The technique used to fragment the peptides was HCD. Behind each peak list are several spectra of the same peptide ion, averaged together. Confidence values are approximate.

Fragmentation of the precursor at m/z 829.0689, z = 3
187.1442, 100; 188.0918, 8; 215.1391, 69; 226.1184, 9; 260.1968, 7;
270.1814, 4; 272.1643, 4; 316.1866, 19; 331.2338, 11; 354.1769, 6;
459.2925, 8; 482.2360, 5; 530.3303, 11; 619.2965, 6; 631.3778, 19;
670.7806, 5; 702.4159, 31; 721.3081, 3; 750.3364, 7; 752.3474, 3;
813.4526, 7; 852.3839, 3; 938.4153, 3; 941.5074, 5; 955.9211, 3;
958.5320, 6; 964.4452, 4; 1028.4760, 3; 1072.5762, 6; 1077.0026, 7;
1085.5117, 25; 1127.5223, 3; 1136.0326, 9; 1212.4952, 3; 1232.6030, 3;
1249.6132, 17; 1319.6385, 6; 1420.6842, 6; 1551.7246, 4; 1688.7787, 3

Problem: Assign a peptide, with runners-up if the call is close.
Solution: TLTPQQQHMTSC[Carbamidomethyl]NQQATAQALK
Reliability: 0.99

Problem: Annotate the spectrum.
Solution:
a2	187.1442
b2	215.1391
int PQ	226.1184
y2	260.1968
b3	316.1866
y3	331.2338
int PQQ	354.1769
y4	459.2925
int PQQQ	482.2360
y5	530.3303
int PQQQH	619.2965
y6	631.3778
y7	702.4159
int PQQQHM	750.3364
y8-NH3	813.4526
y9-NH3	941.5074
y9	958.5320
y17-NH3(2+)	964.4452
y18-NH3(2+)	1028.4760
y10	1072.5762
y19-NH3(2+)	1077.0026
y19(2+)	1085.5117
y20-NH3(2+)	1127.5223
y20(2+)	1136.0326
y11	1232.6030
y12	1319.6385
y13	1420.6842
y14	1551.7246
y15	1688.7787

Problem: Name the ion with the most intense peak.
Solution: m/z 187.1442: a2, the first 2 residues (TL), charge 1+, minus CO.

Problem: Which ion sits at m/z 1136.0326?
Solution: m/z 1136.0326 is assigned as y20(2+), that is, the last 20 residues (TPQQQHMTSCNQQATAQALK), charge 2+.